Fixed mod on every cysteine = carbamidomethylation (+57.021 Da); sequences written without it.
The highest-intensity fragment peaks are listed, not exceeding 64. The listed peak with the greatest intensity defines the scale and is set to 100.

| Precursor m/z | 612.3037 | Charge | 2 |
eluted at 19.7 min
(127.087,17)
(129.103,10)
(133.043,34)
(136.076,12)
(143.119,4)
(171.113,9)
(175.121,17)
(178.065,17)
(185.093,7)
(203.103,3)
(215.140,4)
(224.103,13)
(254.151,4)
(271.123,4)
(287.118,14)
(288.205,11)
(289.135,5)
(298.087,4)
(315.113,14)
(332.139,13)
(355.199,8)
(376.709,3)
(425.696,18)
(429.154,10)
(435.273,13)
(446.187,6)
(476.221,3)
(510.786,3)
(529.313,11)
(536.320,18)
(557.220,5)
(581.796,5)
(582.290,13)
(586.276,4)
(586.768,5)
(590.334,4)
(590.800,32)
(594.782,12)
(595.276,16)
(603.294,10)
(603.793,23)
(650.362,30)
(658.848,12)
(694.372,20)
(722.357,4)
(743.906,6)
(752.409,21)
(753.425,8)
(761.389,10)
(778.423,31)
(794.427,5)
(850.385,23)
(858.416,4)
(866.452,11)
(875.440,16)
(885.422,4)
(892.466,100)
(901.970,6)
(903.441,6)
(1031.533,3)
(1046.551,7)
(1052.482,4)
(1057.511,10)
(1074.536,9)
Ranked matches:
1) CK(carb)NQNTFLR 65%
2) (carb)-CKNQNTFLR 25%
Localization is not certain.
Observed mass: 1222.593 Da
Marked peaks (first sequence):
a1+ 133.043
y1+ 175.121
y2+ 288.205
b2-NH3+ 315.113
b2+ 332.139
b3-NH3+ 429.154
y3+ 435.273
b3+ 446.187
y4+ 536.320
b4-NH3+ 557.220
precursor-H2O++ 603.294
precursor-NH3++ 603.793
y5+ 650.362
y6-NH3+ 761.389
y6+ 778.423
y7-NH3+ 875.440
y7+ 892.466

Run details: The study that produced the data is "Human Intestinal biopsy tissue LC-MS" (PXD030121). Sample source (organism): Homo sapiens. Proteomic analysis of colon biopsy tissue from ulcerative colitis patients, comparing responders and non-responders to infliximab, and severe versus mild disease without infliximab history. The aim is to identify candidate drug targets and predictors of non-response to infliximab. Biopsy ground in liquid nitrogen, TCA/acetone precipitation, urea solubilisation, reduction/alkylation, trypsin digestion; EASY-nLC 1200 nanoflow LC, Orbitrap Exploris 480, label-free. Sample details: material: colon biopsy tissue; clinical group: severe ulcerative colitis; treatment: none (no infliximab history). The digest was prepared with trypsin. Acquisition details: instrument Orbitrap Exploris 480, fragmentation HCD.